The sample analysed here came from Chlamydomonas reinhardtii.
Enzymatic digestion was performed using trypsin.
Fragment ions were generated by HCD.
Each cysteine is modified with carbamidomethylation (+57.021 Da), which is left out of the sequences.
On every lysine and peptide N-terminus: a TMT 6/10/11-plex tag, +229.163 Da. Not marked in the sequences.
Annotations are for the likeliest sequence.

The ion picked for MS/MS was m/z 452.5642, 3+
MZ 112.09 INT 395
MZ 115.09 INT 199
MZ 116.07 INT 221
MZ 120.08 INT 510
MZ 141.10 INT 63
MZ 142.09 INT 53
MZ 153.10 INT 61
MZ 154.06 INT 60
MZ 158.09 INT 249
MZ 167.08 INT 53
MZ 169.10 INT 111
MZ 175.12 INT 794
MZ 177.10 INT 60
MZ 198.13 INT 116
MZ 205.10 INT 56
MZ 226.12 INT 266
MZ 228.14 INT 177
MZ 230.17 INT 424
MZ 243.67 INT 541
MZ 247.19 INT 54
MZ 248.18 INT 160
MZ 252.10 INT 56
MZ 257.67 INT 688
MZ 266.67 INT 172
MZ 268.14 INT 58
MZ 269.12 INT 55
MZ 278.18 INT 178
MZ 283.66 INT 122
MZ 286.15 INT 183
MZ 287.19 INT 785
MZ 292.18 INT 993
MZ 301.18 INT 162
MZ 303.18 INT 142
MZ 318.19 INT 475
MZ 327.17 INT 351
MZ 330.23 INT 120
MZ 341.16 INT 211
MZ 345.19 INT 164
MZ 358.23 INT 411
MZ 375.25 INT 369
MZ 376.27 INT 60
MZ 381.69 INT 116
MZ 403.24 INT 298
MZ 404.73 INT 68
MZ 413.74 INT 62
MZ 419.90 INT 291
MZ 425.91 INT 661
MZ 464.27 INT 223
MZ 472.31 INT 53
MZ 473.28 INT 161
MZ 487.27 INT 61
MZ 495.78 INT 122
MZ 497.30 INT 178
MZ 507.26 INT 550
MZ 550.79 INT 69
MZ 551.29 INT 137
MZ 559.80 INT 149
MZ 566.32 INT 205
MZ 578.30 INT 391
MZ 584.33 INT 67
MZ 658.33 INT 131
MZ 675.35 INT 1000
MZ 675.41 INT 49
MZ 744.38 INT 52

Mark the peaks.
mz,ion
175.12,y1 +R
303.18,y2 +Q
507.26,y4 +GF
578.30,y5 +A
675.35,y6 +P
358.23,b1 +Q
257.67,b2++ +R
341.16,b3++ +S(ph)
158.09,y1-NH3
286.15,y2-NH3
658.33,y6-NH3
744.38,y7-H3PO4
497.30,b2-NH3
292.18,b3-H3PO4++
404.73,b6-H3PO4++
330.23,a1
419.90,prec-H3PO4+++
141.10,int PA-CO
169.10,int PA
177.10,int GF-CO
205.10,int GF
226.12,int PAG
112.09,R-NH3 immonium
120.08,F immonium
230.17,cleaved tag

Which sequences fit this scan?
QRS(ph)PAGFQR
Conf.: very high

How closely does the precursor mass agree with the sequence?
Calculated m/z: 452.5643; error: -0.2 ppm.

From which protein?
Uncharacterized protein (CHLRE_16g674600v5, A0A2K3CVH4), residues 319 to 327.

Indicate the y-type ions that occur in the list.
y1, y2, y4, y5 and y6.

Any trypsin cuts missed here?
The count is 1, after R2.